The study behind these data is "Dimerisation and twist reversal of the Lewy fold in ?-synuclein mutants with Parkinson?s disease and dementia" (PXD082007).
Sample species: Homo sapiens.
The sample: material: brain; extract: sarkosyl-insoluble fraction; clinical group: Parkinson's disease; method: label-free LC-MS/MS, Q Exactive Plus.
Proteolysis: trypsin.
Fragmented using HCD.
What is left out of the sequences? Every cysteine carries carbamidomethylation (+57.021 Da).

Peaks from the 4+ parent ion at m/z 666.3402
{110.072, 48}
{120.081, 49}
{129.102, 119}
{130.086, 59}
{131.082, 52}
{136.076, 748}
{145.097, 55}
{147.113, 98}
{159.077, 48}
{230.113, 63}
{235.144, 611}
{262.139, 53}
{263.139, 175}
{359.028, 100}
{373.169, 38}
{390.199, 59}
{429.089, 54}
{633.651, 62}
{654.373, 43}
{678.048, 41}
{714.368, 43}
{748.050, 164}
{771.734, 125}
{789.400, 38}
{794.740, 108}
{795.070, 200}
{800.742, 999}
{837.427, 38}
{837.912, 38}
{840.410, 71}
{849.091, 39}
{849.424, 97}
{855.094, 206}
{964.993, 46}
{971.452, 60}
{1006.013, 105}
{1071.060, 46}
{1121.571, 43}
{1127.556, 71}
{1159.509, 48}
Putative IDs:
#1 VYSATNVELVTRTRTEHLSDQDK, probability 0.90
Molecular formula: C112H184N34O41 | Calculated mass: 2661.3358 Da | Mass error: -1.5 ppm | Bond coverage: 9 of 22 | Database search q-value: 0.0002 | From protein: Ankyrin repeat domain-containing protein 13D (ANKRD13D, Q6ZTN6) | Position in protein: 267-289 | Taxon: Homo sapiens | Precursor neutral mass: 2661.332 Da | Order taken from the database: N6-T15, E16-D20
Peak assignments:
110.072	immonium H
129.102	y1-H2O
130.086	y1-NH3
131.082	internal SA-CO
136.076	immonium Y
147.113	y1
159.077	internal SA
235.144	a2
262.139	y2
263.139	b2
373.169	y3-NH3
390.199	y3
714.368	y18 3+
748.050	y19 3+
771.734	y20 3+
800.742	y21 3+
855.094	y22 3+
971.452	y8
1071.060	y18 2+
1121.571	y19 2+